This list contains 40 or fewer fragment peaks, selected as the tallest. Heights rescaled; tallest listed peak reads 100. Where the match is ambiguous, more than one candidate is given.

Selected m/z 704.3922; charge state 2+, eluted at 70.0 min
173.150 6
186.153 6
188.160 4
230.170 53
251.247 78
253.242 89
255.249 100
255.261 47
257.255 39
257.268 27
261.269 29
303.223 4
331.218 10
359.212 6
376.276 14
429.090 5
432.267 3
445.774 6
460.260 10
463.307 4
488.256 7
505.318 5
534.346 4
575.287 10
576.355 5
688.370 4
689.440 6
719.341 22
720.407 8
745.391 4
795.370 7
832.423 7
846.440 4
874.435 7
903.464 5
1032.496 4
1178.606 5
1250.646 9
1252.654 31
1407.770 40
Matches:
1) [+229.1629]-EESLGEASK[+229.1629]	fairly high
Mods: a TMT 6/10/11-plex tag on the N-terminus and a TMT 6/10/11-plex tag on K9
Elemental formula: C54[13C]8H104N12[15N]2O22
Calculated mass: 1406.7659 Da
Error: +2.8 ppm
Cleavages seen: 8 of 8
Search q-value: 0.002
Organism: Cyprinodon variegatus
Neutral mass: 1406.770 Da
Ion assignments: 376.276 y1; 463.307 y2; 534.346 y3; 720.407 y5; 359.212 b1; 488.256 b2; 575.287 b3; 688.370 b4; 745.391 b5; 874.435 b6; 1032.496 b8; 331.218 a1; 460.260 a2; 846.440 a6; 1407.770 p; 230.170 tag ion

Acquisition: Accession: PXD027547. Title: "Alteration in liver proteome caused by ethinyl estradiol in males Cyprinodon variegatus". The biological source of the sample is Cyprinodon variegatus. The protease here was trypsin. Data were collected on LTQ Orbitrap Elite.